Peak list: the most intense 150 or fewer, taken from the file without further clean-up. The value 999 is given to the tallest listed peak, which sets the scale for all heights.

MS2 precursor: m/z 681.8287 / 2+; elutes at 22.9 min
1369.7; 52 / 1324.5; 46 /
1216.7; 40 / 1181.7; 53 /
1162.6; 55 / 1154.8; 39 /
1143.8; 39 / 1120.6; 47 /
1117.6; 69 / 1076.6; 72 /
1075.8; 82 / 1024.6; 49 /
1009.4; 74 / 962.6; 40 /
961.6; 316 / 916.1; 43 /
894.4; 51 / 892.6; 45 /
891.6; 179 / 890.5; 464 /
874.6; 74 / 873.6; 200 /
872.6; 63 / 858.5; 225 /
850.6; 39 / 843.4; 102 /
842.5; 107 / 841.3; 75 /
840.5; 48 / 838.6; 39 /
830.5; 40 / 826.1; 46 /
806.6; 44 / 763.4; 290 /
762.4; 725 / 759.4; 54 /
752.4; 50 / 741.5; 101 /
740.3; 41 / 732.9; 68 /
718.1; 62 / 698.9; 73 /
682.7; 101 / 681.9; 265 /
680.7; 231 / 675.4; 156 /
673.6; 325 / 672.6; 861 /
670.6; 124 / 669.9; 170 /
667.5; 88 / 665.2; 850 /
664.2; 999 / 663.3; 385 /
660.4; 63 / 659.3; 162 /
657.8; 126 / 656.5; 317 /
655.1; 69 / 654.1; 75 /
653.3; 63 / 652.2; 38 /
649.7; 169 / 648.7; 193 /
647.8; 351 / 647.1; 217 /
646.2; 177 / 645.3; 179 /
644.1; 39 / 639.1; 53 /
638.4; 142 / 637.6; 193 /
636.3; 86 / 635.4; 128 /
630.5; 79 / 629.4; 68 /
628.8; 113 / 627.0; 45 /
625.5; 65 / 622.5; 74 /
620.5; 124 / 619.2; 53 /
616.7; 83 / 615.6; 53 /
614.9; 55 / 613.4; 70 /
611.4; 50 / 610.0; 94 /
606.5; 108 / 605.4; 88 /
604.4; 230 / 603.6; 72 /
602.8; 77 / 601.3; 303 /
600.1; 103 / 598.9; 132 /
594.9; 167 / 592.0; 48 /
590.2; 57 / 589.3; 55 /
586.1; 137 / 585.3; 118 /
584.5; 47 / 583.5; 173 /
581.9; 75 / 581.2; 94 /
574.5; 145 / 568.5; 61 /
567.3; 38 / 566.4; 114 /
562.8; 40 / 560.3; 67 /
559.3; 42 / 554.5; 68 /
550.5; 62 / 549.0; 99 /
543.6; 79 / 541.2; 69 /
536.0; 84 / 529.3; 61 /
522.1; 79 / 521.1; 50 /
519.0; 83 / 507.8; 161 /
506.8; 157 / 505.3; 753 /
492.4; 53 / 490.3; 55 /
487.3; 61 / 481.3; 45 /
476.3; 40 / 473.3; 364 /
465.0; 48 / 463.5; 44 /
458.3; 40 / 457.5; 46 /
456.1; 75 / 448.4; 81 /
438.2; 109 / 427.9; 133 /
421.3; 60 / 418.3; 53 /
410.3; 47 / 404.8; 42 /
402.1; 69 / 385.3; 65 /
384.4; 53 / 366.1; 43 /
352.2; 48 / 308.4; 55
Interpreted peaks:
mz,ion
385.3,b4-NH3
418.3,y4
473.3,b5
487.3,y5-H2O
505.3,y5
601.3,b6
604.4,y6
605.4,y6 isotope
672.6,parent-H2O++
675.4,y7
741.5,b8-H2O
759.4,b8
762.4,y8
763.4,y8 isotope
840.5,b9-H2O
858.5,b9
890.5,y9
891.6,y9 isotope
961.6,y10
962.6,y10 isotope
1117.6,b12
1216.7,b13
Assignment: ASENAQSAVSDGVK (confidence 99%)
Modifications: none | Calculated monoisotopic mass: 1361.6423 Da | Explained intensity: 29% | Bonds covered: 9 of 13 | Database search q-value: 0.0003 | Protein match: Methyl-accepting chemotaxis protein (SAMN02745229_00835, A0A1M5V1Y8) | Residues: 260-273 | Measured neutral mass: 1361.643 Da | Stretches of unproven order: A1-N4, D11-G12

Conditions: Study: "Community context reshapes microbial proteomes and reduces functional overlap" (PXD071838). Seven gut bacterial species were grown in YCFA medium with wheat straw fiber or fructose as single cultures, pairwise cultures and four-member consortia to test how community partners reshape each species' proteome. Cell pellets and culture supernatants were profiled by GeLC-MS/MS or fractionated shotgun proteomics. Digestion of the proteins employed trypsin. The fragments were produced by CID. Low-resolution MS/MS; allow 0.5 m/z on fragment masses.